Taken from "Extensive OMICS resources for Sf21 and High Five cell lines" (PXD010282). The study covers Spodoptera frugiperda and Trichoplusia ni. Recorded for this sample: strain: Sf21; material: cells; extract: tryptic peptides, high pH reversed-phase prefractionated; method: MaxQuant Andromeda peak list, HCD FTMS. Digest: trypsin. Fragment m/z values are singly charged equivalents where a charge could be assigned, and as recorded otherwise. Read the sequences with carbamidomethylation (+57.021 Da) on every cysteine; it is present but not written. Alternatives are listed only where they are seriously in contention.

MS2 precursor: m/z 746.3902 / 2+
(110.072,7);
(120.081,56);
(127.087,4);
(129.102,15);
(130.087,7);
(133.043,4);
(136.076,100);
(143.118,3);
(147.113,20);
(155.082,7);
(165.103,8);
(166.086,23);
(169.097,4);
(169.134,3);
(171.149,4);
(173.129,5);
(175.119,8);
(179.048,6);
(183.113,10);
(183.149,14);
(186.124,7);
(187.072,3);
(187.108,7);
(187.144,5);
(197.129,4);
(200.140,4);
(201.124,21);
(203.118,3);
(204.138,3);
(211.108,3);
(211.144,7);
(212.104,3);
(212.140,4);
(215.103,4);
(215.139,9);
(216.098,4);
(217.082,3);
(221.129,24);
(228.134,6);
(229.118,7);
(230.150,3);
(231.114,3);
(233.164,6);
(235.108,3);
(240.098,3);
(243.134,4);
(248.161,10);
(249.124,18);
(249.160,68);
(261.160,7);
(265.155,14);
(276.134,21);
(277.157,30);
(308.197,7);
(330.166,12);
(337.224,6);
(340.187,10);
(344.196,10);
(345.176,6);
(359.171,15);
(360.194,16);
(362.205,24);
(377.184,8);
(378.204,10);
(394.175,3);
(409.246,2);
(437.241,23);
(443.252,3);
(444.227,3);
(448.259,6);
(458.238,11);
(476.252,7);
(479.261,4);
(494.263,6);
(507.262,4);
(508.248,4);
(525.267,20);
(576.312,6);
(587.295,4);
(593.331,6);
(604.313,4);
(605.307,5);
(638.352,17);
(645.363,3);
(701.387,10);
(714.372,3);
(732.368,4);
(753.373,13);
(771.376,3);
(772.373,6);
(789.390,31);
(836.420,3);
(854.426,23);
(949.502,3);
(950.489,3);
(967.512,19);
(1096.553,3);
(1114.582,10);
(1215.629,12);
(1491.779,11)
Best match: YLTFLTDLYNTK (prob. 99%)
Modifications: none
Monoisotopic mass: 1490.7657 Da
Precursor mass error: +0.1 ppm
Matched intensity: 62%
Bond coverage: 10 of 11
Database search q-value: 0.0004
Protein match: SFRICE_012287 (LOC118275049, A0A2H1VGY6)
Protein's organism: Spodoptera frugiperda
Neutral mass: 1490.766 Da
Order taken from the database: Y1-L2
Assignments: 136.076 = Imm-Y; 249.160 = a2; 120.081 = Imm-F; 277.157 = b2; 362.205 = y3; 221.129 = TF-CO internal; 854.426 = b7; 201.124 = DL-CO internal; 525.267 = b4; 147.113 = y1; 967.512 = b8; 249.124 = TF internal; 638.352 = b5; 360.194 = b3-H2O; 129.102 = y1-H2O; 753.373 = y6; 1215.629 = y10; 330.166 = LTD internal; 1491.779 = p; 1114.582 = y9; 378.204 = b3; 248.161 = y2; 344.196 = y3-H2O; 215.139 = LT internal; 229.118 = DL internal; 130.087 = y1-NH3; 261.160 = FL internal; 233.164 = FL-CO internal; 345.176 = y3-NH3; 187.144 = LT-CO internal; 508.248 = y4-NH3; 507.262 = b4-H2O; 197.129 = LT-H2O internal; 216.098 = NT internal; 1096.553 = y9-H2O; 231.114 = TF-H2O internal; 836.420 = b7-H2O; 217.082 = TD internal; 950.489 = y8-NH3; 949.502 = b8-H2O; 230.150 = y2-H2O; 443.252 = LTDL internal